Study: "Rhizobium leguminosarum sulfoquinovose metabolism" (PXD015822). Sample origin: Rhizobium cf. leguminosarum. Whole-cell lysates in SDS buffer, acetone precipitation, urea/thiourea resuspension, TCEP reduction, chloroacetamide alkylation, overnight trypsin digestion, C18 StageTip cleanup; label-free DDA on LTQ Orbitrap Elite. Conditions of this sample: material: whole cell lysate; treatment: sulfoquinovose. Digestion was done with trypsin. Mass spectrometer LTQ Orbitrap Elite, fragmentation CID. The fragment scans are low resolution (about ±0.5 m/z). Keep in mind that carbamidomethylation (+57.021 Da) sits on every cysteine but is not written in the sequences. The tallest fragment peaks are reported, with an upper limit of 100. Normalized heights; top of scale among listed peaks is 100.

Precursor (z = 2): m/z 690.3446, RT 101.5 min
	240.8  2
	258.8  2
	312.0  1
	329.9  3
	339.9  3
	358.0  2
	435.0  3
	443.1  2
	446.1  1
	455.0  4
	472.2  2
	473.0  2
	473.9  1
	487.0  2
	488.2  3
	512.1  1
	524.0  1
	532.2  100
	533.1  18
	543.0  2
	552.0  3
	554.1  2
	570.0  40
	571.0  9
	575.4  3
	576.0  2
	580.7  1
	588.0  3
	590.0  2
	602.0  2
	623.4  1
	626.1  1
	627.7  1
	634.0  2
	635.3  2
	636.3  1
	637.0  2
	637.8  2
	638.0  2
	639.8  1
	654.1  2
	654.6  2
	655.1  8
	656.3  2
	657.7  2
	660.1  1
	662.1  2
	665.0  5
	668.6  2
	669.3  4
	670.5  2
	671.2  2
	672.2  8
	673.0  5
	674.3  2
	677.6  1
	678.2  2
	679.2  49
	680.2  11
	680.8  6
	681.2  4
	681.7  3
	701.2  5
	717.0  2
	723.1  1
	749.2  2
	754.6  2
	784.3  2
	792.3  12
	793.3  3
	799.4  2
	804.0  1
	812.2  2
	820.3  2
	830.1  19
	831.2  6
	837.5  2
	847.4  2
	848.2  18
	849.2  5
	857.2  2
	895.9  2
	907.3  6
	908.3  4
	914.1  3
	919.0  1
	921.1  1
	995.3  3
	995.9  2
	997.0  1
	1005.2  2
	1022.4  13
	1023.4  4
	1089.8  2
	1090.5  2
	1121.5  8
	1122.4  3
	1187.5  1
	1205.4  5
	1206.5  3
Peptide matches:
  EEVDDLFPFIR | secure, 99%
Chemical formula: C64H94N14O20
Theoretical neutral mass: 1378.6769 Da
Precursor error: -1.6 ppm
Explained intensity: 68%
Backbone bonds with an ion: 8 of 10
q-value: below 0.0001
Neutral mass: 1378.675 Da
Interpreted peaks:
y3	435.0
y4	532.2
y5	679.2
y6	792.3
y7	907.3
y8	1022.4
y9	1121.5
b3	358.0
b4	473.0
b5	588.0
b6	701.2
b7	848.2
b10	1205.4
y5-NH3	662.1
b4-H2O	455.0
b5-H2O	570.0
b7-H2O	830.1
a3	329.9
y4 13C	533.1
b5-H2O 13C	571.0
y5 13C	680.2
y6 13C	793.3
b7-H2O 13C	831.2
b7 13C	849.2
y8 13C	1023.4
y9 13C	1122.4
b10 13C	1206.5